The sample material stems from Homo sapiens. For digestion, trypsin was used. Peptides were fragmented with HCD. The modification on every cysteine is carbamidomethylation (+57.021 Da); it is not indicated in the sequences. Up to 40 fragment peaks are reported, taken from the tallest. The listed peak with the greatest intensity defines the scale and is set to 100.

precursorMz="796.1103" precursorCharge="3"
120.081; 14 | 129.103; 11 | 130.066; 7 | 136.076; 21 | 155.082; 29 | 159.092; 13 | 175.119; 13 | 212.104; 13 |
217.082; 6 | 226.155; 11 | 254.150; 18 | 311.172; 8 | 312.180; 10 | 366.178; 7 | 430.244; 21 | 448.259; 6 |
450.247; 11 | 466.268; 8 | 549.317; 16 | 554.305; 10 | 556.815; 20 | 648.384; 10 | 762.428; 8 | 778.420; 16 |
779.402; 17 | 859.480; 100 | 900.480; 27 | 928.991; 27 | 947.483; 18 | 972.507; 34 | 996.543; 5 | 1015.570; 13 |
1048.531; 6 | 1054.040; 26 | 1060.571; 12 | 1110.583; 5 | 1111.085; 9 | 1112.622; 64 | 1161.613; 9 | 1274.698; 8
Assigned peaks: 175.119 (y1 +R), 450.247 (y4 +AGF), 549.317 (y5 +V), 648.384 (y6 +V), 762.428 (y7 +N), 859.480 (y8 +P), 430.244 (y8++), 1015.570 (y10 +GV), 1112.622 (y11 +P), 556.815 (y11++), 1161.613 (b9), 1274.698 (b10 +L), 155.082 (int PG), 212.104 (int PN), 217.082 (int Q(+0.98)S), 254.150 (int PGV), 311.172 (int VPN), 120.081 (imm(F)), 159.092 (imm(W))
Suggested sequence: LLKWWAQ(+0.98)SFLPGVPNVVAGFR
Match confidence: fairly high
Modifications: deamidation on Q7; Calculated mass: 2385.2998 Da; Error: +3.9 ppm; Bond coverage: 9 of 20; Protein's organism: Homo sapiens; Measured neutral mass: 2385.309 Da